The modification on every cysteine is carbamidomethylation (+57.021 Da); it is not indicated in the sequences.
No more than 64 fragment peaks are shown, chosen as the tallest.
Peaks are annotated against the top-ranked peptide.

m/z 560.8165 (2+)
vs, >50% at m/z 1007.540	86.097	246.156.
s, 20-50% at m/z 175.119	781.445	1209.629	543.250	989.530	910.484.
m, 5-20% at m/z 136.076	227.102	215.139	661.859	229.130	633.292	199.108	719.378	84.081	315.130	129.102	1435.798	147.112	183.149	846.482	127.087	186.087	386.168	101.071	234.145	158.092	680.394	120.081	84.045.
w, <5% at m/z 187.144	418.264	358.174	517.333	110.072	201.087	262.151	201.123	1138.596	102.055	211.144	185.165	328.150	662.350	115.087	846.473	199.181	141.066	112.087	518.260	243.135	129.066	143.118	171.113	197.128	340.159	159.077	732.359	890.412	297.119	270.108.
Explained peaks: 147.112 y1 +K | 234.145 y2 +S | 418.264 y4 +AL | 517.333 y5 +V | 680.394 y6 +Y | 781.445 y7 +T | 910.484 y8 +E | 1007.540 y9 +P | 211.144 b2 +IP | 129.102 y1-H2O | 989.530 y9-H2O | 183.149 a2 | 143.118 int VA-CO | 171.113 int VA | 199.108 int PE-CO | 201.123 int LS | 227.102 int PE | 328.150 int PET | 84.045 imm. E-H2O | 84.081 imm. K-NH3 | 86.097 imm. L/I | 102.055 imm. E | 136.076 imm. Y
Assignment: IPETYVALSK
Posterior probability: 0.99
Elemental formula: C52H85N11O16 | Calculated monoisotopic mass: 1119.6176 Da | Intensity explained: 51% | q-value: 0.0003 | Source protein: NADH-quinone oxidoreductase subunit G (nuoG, Q9I0J6) | Precursor neutral mass: 1119.618 Da

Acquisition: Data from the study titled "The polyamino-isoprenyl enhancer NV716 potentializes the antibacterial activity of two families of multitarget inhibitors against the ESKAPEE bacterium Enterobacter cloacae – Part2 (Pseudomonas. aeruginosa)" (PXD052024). organism=Pseudomonas aeruginosa BWHPSA046. Experimental condition: strain: PAO1; material: total cell lysate; extract: streptavidin enrichment of desthiobiotin-clicked proteins. The proteins had been digested by trypsin. Acquired on Q Exactive Plus. Fragment m/z values are singly charged equivalents where a charge could be assigned, and as recorded otherwise.